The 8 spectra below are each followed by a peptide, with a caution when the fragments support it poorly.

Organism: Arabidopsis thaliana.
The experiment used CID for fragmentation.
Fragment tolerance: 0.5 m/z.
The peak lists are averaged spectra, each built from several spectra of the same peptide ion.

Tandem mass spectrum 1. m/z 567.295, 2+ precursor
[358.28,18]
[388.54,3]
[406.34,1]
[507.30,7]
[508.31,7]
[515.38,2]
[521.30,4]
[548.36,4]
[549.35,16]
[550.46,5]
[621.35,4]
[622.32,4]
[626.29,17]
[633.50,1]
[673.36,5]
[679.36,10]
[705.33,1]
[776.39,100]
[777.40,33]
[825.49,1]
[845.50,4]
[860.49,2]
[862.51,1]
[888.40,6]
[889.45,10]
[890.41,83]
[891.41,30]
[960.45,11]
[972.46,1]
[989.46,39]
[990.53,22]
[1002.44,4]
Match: (itraq4)-VNPGNFADR 99%
Elemental formula: C46[13C]3H76N15[15N]O15
Cleavages seen: 4 of 8
Protein match: 4-hydroxy-3-methylbut-2-en-1-yl diphosphate synthase (ferredoxin), chloroplastic (ISPG, F4K0E8)
Assigned peaks:
mz,ion
358.28,b2
626.29,b5
679.36,y6
776.39,y7
777.40,y7 isotope
890.41,y8
891.41,y8 isotope

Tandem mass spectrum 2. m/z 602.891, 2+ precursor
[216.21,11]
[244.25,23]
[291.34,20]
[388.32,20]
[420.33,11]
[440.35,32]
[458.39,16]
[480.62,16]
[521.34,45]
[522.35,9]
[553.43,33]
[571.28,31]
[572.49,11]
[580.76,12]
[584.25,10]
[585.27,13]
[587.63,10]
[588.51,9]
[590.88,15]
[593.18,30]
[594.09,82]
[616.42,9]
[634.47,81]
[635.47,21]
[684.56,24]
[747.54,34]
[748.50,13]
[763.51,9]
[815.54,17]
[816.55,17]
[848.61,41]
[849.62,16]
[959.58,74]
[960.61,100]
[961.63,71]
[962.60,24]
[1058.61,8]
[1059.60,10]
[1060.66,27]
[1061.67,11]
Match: (itraq4)-VLTILTEK(itraq4) 99%
Elemental formula: C50[13C]6H101N11[15N]2O15
Cleavages seen: 7 of 7
Protein match: Polyribonucleotide nucleotidyltransferase 1, chloroplastic (PNP1, Q8GZQ3)
Assigned peaks:
mz,ion
216.21,a1
244.25,b1
291.34,y1
420.33,y2
440.35,b3-H2O
458.39,b3
521.34,y3
522.35,y3 isotope
553.43,b4-H2O
594.09,precursor-H2O^2
616.42,y4-H2O
634.47,y4
635.47,y4 isotope
684.56,b5
747.54,y5
748.50,y5 isotope
848.61,y6
849.62,y6 isotope
961.63,y7
962.60,y7 isotope

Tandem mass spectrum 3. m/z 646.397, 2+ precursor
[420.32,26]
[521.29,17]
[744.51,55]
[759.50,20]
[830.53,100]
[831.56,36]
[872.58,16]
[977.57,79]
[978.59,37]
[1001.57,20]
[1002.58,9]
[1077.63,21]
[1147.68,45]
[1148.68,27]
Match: (itraq4)-AVFSPLIEK(itraq4) 99%
Elemental formula: C56[13C]6H102N12[15N]2O15
Cleavages seen: 5 of 8
Protein match: Presequence protease 1, chloroplastic/mitochondrial (PREP1, Q9LJL3)
Assigned peaks:
mz,ion
420.32,y2
521.29,a4
759.50,b6
830.53,y6
831.56,y6 isotope
872.58,b7
977.57,y7
978.59,y7 isotope
1001.57,b8
1002.58,b8 isotope

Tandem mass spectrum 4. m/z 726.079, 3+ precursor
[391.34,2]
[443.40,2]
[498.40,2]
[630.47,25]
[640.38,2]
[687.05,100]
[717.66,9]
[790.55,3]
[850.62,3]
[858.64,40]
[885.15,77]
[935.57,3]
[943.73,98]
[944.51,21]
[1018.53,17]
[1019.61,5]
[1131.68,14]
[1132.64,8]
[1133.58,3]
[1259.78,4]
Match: (itraq4)-GGPISYADIIQLAGQSAVK(itraq4) 60%
Assigned peaks:
mz,ion
443.40,y3-H2O
630.47,b11^2
687.05,b12^2
790.55,b7
858.64,b16^2
885.15,b17-H2O^2
943.73,b18^2
1018.53,b9
1019.61,b9 isotope
1131.68,b10
1132.64,b10 isotope
1259.78,b11

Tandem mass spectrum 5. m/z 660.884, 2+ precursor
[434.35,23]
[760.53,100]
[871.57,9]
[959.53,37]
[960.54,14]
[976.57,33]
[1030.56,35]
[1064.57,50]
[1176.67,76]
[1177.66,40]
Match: (itraq4)-LSSELVDAAK(itraq4) 90%
Elemental formula: C52[13C]6H101N13[15N]2O19
Cleavages seen: 4 of 9
Protein match: Small ribosomal subunit protein uS7cz/uS7cy (rps7-A, P61841)
Assigned peaks:
mz,ion
760.53,y6
871.57,y7-H2O
959.53,b8
960.54,b8 isotope
976.57,y8
1030.56,b9

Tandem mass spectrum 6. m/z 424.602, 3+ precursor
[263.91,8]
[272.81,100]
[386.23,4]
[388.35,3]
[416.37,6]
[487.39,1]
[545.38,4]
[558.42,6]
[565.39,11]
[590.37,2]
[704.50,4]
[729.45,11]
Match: (itraq4)-LLIEDK(itraq4)PR 60%
Assigned peaks:
mz,ion
263.91,y5^3 or y3-H2O^2
272.81,y3^2

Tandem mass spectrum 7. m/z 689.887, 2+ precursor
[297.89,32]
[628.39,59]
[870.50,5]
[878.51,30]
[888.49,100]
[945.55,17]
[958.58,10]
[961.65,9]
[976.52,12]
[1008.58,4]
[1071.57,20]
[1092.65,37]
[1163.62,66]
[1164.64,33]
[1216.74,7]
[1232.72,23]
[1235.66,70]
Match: (itraq4)-AAEETIESLK(itraq4) 90%
Elemental formula: C54[13C]6H103N13[15N]2O21
Cleavages seen: 3 of 9
Protein match: MAR-binding filament-like protein 1 (MFP1, Q9LW85)
Assigned peaks:
mz,ion
628.39,b5-H2O
870.50,b7-H2O
888.49,b7
945.55,y7-H2O
958.58,b8-NH3
1071.57,b9-NH3
1092.65,y8
1163.62,y9
1164.64,y9 isotope

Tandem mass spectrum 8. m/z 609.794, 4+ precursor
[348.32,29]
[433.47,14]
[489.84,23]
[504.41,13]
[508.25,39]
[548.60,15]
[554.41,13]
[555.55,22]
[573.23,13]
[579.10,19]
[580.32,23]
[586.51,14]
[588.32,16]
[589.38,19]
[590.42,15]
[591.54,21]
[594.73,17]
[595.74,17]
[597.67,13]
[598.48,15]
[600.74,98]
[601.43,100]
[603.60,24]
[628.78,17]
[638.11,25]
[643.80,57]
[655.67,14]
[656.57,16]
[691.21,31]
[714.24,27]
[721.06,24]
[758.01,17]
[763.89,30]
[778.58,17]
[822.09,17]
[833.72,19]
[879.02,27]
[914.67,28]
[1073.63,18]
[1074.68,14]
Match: (itraq4)-TIASPGHGIMAMDESNATC(cam)GK(itraq4) 99%
Elemental formula: C94[13C]6H166N28[15N]2O34S3
Cleavages seen: 14 of 20
Protein match: Fructose-bisphosphate aldolase 1, chloroplastic (FBA1, Q9SJU4)
Assigned peaks:
mz,ion
348.32,y2
433.47,b8^2
489.84,b9^2
508.25,y3
555.55,b10^2
589.38,y15^3
628.78,y10^2
656.57,b12^2
714.24,b13^2
778.58,b14^2
822.09,b15^2
879.02,b16^2
914.67,b17^2
1073.63,b20^2